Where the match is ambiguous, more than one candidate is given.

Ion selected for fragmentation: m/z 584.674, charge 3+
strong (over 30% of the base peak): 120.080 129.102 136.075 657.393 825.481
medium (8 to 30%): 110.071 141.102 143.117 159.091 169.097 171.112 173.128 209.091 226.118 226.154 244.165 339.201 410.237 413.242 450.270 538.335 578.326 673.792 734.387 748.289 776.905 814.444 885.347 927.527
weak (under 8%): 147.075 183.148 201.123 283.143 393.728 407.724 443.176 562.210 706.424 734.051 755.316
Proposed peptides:
1. KPKDPTFIPAPIQAKT: 90%
PTMs: none
Molecular formula: C82H134N20O22
Matched intensity: 35%
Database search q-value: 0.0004
Protein match: Angiotensinogen (AGT, P01019)
Location: 52-67
Neutral mass: 1751.000 Da
Stretches of unproven order: K1-P2, K3-F7, P9-A10, P11-T16
Identified fragments: [(825.481, "y8"), (120.080, "immonium F"), (657.393, "y6"), (814.444, "b7"), (927.527, "b8"), (339.201, "internal-PIQ"), (226.154, "b2"), (538.335, "internal-PIQAK"), (413.242, "y8++"), (578.326, "internal-PAPIQA"), (410.237, "internal-APIQ"), (407.724, "b7++")]

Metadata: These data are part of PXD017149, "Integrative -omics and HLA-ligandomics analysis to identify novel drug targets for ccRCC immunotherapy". The sample was obtained from Homo sapiens. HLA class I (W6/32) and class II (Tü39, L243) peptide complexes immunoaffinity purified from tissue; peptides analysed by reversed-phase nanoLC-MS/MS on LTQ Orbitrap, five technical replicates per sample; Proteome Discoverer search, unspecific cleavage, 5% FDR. Experimental condition: material: tumor tissue; clinical group: clear cell renal cell carcinoma; extract: HLA class II peptides (Tü39 and L243 immunoprecipitation). The samples were not digested with a protease. Acquisition details: instrument LTQ Orbitrap, fragmentation HCD.